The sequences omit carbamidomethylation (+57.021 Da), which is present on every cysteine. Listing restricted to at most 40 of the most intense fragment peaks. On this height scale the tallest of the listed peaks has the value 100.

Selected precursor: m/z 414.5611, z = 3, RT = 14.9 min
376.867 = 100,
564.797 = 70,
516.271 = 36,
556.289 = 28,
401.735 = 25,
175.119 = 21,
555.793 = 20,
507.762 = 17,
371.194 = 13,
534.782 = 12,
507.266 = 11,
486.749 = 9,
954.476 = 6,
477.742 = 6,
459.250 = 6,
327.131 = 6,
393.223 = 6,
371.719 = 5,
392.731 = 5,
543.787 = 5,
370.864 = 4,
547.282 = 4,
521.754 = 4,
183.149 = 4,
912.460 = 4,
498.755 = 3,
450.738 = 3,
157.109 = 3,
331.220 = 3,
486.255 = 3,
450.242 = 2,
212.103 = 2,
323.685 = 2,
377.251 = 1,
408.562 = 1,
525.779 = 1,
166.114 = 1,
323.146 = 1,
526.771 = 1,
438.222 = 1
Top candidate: LPNDSRVERR
Assignment confidence: 0.99
Modifications: none | Chemical formula: C50H88N20O17 | Theoretical neutral mass: 1240.6636 Da | Precursor error: -1.7 ppm | Matched intensity: 81% | From protein: FAS-associated factor 2 (FAF2, Q96CS3) | Protein positions: 368-377 | Protein's organism: Homo sapiens | Observed mass: 1240.661 Da | Order taken from the database: S5-E8
What each peak is: {"y1-H2O": 157.109, "y2(2+)": 166.114, "y1": 175.119, "a2": 183.149, "internal PN": 212.103, "internal PND": 327.131, "y2": 331.220, "y9(3+)": 376.867, "y6-H2O(2+)": 392.731, "y6-NH3(2+)": 393.223, "y6(2+)": 401.735, "precursor-H2O(3+)": 408.562, "y7-H2O(2+)": 450.242, "y7-NH3(2+)": 450.738, "y7(2+)": 459.250, "y8-H2O(2+)": 507.266, "y8-NH3(2+)": 507.762, "y8(2+)": 516.271, "y9-H2O(2+)": 555.793, "y9-NH3(2+)": 556.289, "y9(2+)": 564.797}

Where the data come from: Biological source: Homo sapiens. Peptides were produced with trypsin as the protease. The fragmentation method was HCD.